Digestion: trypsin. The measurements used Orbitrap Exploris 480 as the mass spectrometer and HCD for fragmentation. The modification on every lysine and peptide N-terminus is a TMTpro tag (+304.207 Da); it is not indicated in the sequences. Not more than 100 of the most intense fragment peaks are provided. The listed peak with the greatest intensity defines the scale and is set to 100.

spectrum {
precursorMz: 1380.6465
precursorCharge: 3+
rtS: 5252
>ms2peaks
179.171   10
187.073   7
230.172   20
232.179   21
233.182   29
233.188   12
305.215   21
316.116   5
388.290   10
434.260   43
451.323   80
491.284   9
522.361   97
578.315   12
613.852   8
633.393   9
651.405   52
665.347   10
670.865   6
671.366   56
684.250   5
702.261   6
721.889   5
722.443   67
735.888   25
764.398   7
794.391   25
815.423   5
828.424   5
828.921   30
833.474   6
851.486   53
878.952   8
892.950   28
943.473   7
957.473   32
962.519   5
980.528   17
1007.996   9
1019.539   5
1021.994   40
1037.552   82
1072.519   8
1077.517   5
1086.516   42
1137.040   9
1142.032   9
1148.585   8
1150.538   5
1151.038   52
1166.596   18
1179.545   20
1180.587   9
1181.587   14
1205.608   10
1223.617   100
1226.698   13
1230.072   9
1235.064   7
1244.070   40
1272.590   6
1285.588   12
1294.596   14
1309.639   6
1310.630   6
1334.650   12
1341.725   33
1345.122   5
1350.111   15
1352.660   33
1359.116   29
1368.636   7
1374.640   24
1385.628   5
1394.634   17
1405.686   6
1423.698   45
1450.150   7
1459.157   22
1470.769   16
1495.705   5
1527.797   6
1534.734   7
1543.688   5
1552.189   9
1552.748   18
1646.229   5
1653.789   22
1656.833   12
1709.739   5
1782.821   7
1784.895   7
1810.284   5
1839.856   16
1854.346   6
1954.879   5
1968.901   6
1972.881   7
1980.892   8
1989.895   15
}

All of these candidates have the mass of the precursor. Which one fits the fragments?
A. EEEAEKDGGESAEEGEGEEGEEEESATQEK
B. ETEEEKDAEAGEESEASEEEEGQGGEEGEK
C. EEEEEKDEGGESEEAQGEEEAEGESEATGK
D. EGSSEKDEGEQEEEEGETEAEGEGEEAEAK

Answer: D

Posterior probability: 99%
Assigned peaks:
mz,ion
187.073,int(EG)
305.215,cleaved tag
316.116,int(EGE)
434.260,b1
451.323,y1
491.284,b2
522.361,y2
578.315,b3
613.852,b6(2+)
633.393,y3-H2O
651.405,y3
665.347,b4
671.366,b7(2+)
722.443,y4
735.888,b8(2+)
764.398,b9(2+)
794.391,b5
828.921,b10(2+)
833.474,y5-H2O
851.486,y5
892.950,b11(2+)
957.473,b12(2+)
962.519,y6-H2O
980.528,y6
1019.539,y7-H2O
1021.994,b13(2+)
1037.552,y7
1077.517,b14-H2O(2+)
1086.516,b14(2+)
1142.032,b15-H2O(2+)
1148.585,y8-H2O
1151.038,b15(2+)
1166.596,y8
1179.545,b16(2+)
1205.608,y9-H2O
1223.617,y9
1226.698,b6
1235.064,b17-H2O(2+)
1244.070,b17(2+)
1285.588,b18-H2O(2+)
1294.596,b18(2+)
1334.650,y10-H2O
1341.725,b7
1350.111,b19-H2O(2+)
1352.660,y10
1359.116,b19(2+)
1374.640,precursor-H2O(3+)
1385.628,b20-H2O(2+)
1394.634,b20(2+)
1405.686,y11-H2O
1423.698,y11
1450.150,b21-H2O(2+)
1459.157,b21(2+)
1470.769,b8
1527.797,b9
1534.734,y12-H2O
1543.688,b23-NH3(2+)
1552.189,b23(2+)
1552.748,y12
1653.789,y13
1656.833,b10
1709.739,b26(2+)
1782.821,y14
1784.895,b11
1839.856,y15
1968.901,y16